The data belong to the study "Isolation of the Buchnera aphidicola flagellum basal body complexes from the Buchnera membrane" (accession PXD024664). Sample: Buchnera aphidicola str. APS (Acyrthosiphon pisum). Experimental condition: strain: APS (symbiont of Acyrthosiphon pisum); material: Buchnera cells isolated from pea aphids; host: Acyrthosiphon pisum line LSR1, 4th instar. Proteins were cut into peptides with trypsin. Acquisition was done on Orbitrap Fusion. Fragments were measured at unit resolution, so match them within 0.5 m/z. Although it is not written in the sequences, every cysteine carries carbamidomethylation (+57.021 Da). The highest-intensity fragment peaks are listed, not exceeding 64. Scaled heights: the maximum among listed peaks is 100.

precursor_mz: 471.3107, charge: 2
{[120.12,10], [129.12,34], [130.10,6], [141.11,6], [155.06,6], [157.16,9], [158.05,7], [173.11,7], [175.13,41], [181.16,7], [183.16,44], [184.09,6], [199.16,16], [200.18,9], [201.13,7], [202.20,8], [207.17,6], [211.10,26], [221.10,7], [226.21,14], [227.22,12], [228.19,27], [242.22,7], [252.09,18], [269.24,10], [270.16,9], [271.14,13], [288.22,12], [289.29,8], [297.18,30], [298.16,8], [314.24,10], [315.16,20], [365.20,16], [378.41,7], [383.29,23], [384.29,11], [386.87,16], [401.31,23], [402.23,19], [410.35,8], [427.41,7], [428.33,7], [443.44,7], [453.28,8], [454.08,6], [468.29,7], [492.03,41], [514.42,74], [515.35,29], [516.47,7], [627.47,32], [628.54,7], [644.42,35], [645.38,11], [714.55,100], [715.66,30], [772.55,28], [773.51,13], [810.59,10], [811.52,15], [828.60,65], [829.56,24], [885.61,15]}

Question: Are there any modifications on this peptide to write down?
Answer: No modifications to list.

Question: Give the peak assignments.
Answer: 157.16 = y1-18; 175.13 = y1; 211.10 = b2-17; 228.19 = b2; 288.22 = y2; 297.18 = b3-18; 314.24 = y5^2+; 315.16 = b3; 383.29 = y3-18; 401.31 = y3; 410.35 = b4-18; 514.42 = y4; 515.35 = y4 isotope; 627.47 = y5; 628.54 = y5 isotope; 714.55 = y6; 715.66 = y6 isotope; 810.59 = y7-18; 811.52 = y7-17; 828.60 = y7; 829.56 = y7 isotope

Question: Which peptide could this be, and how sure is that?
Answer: INSIILIR
Reliability: 99%

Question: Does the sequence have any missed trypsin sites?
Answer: Zero.

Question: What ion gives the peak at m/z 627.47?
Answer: The annotation at m/z 627.47 is y5, which stands for the last 5 residues (IILIR), charge 1+.

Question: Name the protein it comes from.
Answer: 2-oxoglutarate dehydrogenase E1 component (sucA, P57388), residues 813 to 820.